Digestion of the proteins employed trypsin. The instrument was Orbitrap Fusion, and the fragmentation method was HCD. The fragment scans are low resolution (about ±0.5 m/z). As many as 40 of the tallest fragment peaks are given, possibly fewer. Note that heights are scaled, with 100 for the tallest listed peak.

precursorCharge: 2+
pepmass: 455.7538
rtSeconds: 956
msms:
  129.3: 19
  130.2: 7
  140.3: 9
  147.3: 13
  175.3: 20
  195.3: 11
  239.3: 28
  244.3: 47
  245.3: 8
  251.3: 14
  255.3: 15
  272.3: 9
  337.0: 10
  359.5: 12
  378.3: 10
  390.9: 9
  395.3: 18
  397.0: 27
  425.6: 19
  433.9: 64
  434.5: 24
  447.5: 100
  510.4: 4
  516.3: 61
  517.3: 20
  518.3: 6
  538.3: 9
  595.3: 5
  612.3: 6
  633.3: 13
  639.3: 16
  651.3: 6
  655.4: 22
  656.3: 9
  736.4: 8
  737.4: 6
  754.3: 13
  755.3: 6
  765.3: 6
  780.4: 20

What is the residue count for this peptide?
Length: 7 residues.

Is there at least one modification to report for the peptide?
No modification to report.

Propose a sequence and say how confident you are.
THRPFPR, 90%

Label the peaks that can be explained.
y4 516.3 | b2 239.3 | y5-NH3 655.4 | y1 175.3 | y4 isotope 517.3 | b3 395.3 | b5 639.3 | y2-NH3 255.3 | y5 2+ 337.0 | b3-NH3 378.3 | y5-NH3 isotope 656.3 | y2 272.3 | b6 736.4

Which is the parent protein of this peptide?
Myotubularin-related protein 5 (Sbf1, Q6ZPE2), residues 501 to 507.

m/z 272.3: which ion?
The peak at m/z 272.3 is assigned to y2, which represents the last 2 residues (PR), charge 1+.